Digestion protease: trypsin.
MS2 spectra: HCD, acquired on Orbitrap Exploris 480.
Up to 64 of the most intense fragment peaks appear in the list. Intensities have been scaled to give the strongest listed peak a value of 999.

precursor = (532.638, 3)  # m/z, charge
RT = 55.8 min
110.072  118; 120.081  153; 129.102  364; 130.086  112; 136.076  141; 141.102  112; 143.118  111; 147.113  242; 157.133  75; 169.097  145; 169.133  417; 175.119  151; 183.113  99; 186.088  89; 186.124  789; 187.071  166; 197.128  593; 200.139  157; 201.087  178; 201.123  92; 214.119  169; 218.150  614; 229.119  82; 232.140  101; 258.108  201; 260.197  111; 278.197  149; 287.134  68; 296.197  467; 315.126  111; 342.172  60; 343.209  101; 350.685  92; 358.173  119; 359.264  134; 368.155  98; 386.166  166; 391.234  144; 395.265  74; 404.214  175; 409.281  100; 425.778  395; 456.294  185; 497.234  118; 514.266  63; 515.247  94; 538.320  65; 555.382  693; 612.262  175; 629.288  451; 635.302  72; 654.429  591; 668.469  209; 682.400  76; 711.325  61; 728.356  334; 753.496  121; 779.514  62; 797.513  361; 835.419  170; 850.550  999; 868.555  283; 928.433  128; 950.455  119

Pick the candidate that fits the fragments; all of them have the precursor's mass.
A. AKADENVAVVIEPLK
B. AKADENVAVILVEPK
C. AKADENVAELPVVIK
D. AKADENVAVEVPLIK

C fits best. b and y ions with a match: 8 for A, 7 for B, 13 for C and 9 for D.

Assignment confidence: 0.99
Identified fragments: 147.11 y1, 260.20 y2, 359.26 y3, 555.38 y5, 278.20 y5(2+), 668.47 y6, 797.51 y7, 868.56 y8, 200.14 b2, 515.25 b5, 629.29 b6, 728.36 b7, 928.43 b9, 129.10 y1-H2O, 130.09 y1-NH3, 183.11 b2-NH3, 497.23 b5-H2O, 612.26 b6-NH3, 711.33 b7-NH3, 296.20 PVV internal, 409.28 LPVV internal